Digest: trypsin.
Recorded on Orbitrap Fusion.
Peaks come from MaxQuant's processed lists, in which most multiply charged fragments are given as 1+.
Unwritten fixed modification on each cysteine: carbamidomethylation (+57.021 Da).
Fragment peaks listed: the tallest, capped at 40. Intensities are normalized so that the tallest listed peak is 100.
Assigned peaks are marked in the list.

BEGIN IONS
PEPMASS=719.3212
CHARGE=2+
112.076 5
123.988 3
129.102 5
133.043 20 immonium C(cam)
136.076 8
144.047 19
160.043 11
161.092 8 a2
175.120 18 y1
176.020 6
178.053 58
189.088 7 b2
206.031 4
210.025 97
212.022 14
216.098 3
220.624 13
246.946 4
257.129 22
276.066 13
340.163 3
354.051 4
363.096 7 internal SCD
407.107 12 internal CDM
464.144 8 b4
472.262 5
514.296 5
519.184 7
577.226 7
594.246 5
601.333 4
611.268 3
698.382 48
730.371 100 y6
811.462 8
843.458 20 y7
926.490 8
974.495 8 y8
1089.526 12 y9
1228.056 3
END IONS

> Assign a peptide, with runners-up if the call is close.
TSCDMLPETVER
Estimated confidence: very strong, 99%

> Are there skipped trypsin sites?
No missed cleavages.

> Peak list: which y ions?
y1, y6, y7, y8 and y9.